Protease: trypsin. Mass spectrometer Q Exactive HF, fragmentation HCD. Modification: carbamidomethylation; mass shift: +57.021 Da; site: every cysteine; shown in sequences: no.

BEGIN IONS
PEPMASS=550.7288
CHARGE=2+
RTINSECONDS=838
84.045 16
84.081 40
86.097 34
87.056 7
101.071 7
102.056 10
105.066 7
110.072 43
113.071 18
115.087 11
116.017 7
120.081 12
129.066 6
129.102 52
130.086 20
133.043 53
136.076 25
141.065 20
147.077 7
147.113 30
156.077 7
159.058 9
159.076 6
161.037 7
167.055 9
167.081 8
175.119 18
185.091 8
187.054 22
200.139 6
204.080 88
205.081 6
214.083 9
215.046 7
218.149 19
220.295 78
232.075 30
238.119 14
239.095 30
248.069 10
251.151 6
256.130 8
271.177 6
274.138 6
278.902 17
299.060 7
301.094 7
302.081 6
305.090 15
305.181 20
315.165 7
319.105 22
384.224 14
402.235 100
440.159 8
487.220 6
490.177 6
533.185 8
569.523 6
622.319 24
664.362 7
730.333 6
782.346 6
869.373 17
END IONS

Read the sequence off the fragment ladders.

Precursor: m/z 550.7288; charge: 2+; neutral mass: 1099.443 Da.

y ladder, starting at 19.018 for water plus a proton, read from the C-terminus:
y1 147.113: +128.095 = K
y2 218.149: +71.036 = A
y3 305.181: +87.032 = S
y4 402.235: +97.054 = P
y6 622.319: +220.084 = perhaps G + Y (order unknown)
y7 782.346: +160.027 = C(+57.02)
y8 869.373: +87.027 = S
Intact peptide (MH+) less the final y ion: 231.08 = perhaps A + C(+57.02) (order unknown)

From the N-terminus, the b series, with one proton (1.007) as its origin:
b2 232.075: +231.068 = perhaps A + C(+57.02) (order unknown)
b3 319.105: +87.030 = S

Result: [231.068]SC[220.084]PSAK, incomplete where a mass is shown.

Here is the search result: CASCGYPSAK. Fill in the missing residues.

C[Carbamidomethyl]A accounts for the 231.068 gap (calc. 231.068).
GY accounts for the 220.084 gap (calc. 220.085).
Total: 1099.443 Da calculated, 1099.443 Da from the precursor.

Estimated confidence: almost certain, 99%
Explained peaks: 84.081 [immonium K-NH3], 129.102 [y1-H2O], 130.086 [y1-NH3], 133.043 [a1], 136.076 [immonium Y], 141.065 [internal-AS-H2O], 147.113 [y1], 159.076 [internal-AS], 167.081 [internal-PS-H2O], 185.091 [internal-PS], 200.139 [y2-H2O], 204.080 [a2], 218.149 [y2], 232.075 [b2], 238.119 [internal-PSA-H2O], 248.069 [internal-SC], 256.130 [internal-PSA], 301.094 [b3-H2O], 305.090 [internal-SCG], 305.181 [y3], 319.105 [b3], 384.224 [y4-H2O], 402.235 [y4], 622.319 [y6], 782.346 [y7], 869.373 [y8]